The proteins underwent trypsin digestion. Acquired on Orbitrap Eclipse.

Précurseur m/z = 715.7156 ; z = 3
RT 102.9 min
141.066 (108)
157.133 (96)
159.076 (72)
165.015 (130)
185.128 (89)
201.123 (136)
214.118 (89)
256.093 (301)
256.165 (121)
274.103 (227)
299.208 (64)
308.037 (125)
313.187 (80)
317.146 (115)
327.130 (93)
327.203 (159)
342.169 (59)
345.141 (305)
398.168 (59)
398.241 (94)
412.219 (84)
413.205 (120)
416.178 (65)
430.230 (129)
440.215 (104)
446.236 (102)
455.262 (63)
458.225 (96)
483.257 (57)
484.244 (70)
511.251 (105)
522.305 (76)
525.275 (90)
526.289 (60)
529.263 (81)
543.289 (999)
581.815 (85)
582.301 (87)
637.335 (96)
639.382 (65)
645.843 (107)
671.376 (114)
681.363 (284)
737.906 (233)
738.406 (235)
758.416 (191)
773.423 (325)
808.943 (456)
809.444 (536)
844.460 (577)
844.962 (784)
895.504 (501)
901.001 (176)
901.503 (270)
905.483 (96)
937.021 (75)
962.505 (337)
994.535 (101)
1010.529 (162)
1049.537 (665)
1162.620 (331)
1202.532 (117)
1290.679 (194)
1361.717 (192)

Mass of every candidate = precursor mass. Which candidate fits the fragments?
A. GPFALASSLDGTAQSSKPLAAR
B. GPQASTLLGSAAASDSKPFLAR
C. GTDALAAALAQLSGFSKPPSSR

GTDALAAALAQLSGFSKPPSSR, labeled C. b and y ions with a match: 1 for A, 2 for B and 23 for C.

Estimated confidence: 99%
What each peak is: 446.236: y4, 543.289: y5 +P, 758.416: y7 +SK, 905.483: y8 +F, 962.505: y9 +G, 1049.537: y10 +S, 525.275: y10^2, 1162.620: y11 +L, 581.815: y11^2, 1290.679: y12 +Q, 645.843: y12^2, 1361.717: y13 +A, 681.363: y13^2, 737.906: y14^2 +L, 773.423: y15^2 +A, 808.943: y16^2 +A, 844.460: y17^2 +A, 901.001: y18^2 +L, 159.076: b2 +GT, 274.103: b3 +D, 345.141: b4 +A, 458.225: b5 +L, 529.263: b6 +A, 637.335: y12-17^2, 141.066: b2-18, 256.093: b3-18, 327.130: b4-18, 440.215: b5-18, 511.251: b6-18, 317.146: a4, 430.230: a5, 157.133: int. AL-28, 185.128: int. AL, 201.123: int. LS, 214.118: int. AAA, 256.165: int. ALA, 313.187: int. LAQ, 327.203: int. ALAA, 738.406: y14^2+i, 809.444: y16^2+i, 844.962: y17^2+i, 901.503: y18^2+i